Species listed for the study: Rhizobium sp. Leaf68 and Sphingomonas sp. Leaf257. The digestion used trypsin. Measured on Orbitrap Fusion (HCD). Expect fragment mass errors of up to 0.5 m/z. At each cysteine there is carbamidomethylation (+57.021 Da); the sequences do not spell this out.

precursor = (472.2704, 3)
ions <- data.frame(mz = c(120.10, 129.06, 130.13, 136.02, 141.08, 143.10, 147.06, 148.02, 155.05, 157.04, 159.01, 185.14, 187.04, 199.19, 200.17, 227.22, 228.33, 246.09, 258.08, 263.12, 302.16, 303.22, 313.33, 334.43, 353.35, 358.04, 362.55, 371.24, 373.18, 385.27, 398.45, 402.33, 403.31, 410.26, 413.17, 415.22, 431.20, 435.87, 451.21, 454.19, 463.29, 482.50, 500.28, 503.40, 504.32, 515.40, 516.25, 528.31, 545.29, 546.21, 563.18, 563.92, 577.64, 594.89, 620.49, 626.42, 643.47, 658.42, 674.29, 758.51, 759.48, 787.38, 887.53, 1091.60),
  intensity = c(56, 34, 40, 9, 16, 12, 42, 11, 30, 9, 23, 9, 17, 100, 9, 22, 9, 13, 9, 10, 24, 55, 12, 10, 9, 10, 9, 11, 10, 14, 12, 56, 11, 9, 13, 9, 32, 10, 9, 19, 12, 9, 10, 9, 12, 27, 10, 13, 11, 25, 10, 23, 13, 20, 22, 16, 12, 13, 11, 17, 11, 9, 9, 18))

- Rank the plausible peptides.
  #1 LIPGFEDQLVGVK	99%

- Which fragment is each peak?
  - imm. F, 120.10
- y1-18, 129.06
- y1-17, 130.13
- y1, 147.06
- a2, 199.19
- b2, 227.22
- y2, 246.09
- y3, 303.22
- y4-17, 385.27
- y4, 402.33
- y4 M+1, 403.31
- y5, 515.40
- y5 M+1, 516.25
- b5, 528.31
- y11^2+, 594.89
- y6, 643.47
- y7, 758.51
- y8, 887.53
- y10, 1091.60

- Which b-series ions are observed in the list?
  b2 and b5.

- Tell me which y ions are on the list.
  y1, y2, y3, y4, y5, y6, y7, y8, y10 and y11.

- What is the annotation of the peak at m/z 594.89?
  The ion at m/z 594.89 is y11^2+, corresponding to the last 11 residues (PGFEDQLVGVK), charge 2+.

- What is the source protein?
  Trigger factor (tig, A0ABU5LRN5, Sphingomonas sanguinis), residues 197 to 209 (shared; other genes: 1).